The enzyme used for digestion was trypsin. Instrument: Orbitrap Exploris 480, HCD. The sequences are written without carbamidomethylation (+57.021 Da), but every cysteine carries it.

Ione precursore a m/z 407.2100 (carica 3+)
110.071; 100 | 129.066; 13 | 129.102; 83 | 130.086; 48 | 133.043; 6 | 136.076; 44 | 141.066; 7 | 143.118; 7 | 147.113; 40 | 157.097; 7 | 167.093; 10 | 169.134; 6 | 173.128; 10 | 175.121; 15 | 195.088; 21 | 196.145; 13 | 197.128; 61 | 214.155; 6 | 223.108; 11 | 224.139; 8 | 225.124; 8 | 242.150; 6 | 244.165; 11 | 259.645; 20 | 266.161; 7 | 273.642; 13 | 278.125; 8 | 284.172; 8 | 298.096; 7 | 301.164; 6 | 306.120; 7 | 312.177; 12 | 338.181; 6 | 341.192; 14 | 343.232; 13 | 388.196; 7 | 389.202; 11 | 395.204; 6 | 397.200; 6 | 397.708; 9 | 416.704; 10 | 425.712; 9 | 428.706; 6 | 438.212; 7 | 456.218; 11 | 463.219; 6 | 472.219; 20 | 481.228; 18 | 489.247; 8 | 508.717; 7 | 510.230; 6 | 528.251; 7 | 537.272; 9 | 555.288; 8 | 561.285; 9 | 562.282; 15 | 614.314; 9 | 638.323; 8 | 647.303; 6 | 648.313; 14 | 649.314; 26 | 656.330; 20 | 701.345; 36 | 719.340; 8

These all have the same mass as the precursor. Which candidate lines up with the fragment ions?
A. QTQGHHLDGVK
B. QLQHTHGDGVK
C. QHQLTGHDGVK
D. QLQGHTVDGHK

QLQGHTVDGHK, option D.

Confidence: high, 99%
Assignments:
ion	m/z
Imm-H	110.07
y1-H2O	129.10
y1-NH3	130.09
y1	147.11
a2	214.16
b2-H2O	224.14
b2-NH3	225.12
b2	242.15
y2-H2O	266.16
b5-H2O 2+	273.64
y2	284.17
internal HTV	338.18
y3	341.19
y7-H2O 2+	388.20
internal GHTV	395.20
y7 2+	397.20
y8-H2O 2+	416.70
y8 2+	425.71
y4-H2O	438.21
y4	456.22
y9-NH3 2+	481.23
b10-H2O 2+	528.25
y5-H2O	537.27
y5	555.29
y6-H2O	638.32
b6-NH3	648.31
y6	656.33